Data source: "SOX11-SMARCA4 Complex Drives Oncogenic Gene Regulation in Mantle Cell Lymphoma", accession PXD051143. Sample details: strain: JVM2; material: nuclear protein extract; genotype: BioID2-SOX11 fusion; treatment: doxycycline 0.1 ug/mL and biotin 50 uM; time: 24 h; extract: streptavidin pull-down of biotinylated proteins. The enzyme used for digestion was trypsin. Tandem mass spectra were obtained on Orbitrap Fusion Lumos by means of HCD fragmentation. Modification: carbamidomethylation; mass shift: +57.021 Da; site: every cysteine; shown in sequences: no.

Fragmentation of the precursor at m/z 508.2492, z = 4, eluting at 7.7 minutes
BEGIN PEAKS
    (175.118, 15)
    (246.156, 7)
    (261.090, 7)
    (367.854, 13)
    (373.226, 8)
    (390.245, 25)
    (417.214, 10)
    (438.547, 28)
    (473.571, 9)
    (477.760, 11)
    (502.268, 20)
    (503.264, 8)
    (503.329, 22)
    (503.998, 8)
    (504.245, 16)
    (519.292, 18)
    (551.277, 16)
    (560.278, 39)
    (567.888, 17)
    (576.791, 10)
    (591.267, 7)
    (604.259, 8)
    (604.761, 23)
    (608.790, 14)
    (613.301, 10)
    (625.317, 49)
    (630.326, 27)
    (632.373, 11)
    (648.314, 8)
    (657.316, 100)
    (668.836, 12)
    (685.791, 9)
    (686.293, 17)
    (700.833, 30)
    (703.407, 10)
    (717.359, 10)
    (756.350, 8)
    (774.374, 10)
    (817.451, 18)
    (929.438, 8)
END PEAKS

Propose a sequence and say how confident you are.
KIMEQSPDM[Oxidation]HNAEISKR, 99%

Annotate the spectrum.
175.118 = y(1), 390.245 = y(3), 503.329 = y(4), 632.373 = y(5), 703.407 = y(6), 817.451 = y(7), 477.760 = y(8)^2, 551.277 = y(9)^2, 367.854 = y(9)^3, 608.790 = y(10)^2, 657.316 = y(11)^2, 438.547 = y(11)^3, 700.833 = y(12)^2, 373.226 = b(3), 502.268 = b(4), 630.326 = b(5), 717.359 = b(6), 929.438 = b(8), 576.791 = y(10)-64^2, 625.317 = y(11)-64^2, 648.314 = y(11)-18^2, 668.836 = y(12)-64^2, 756.350 = y(13)-17^2, 613.301 = b(5)-17, 503.998 = p-17^4, 261.090 = internal-ME, 504.245 = p-17^4 isotope

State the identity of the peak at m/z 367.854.
The annotation at m/z 367.854 is y(9)^3, which stands for the last 9 residues (MHNAEISKR), charge 3+.

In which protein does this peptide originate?
Transcription factor SOX-11 (SOX11, P35716), residues 66 to 82 (other genes whose proteins hold it: 1).

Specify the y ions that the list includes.
y1, y3, y4, y5, y6, y7, y8, y9, y10, y11 and y12.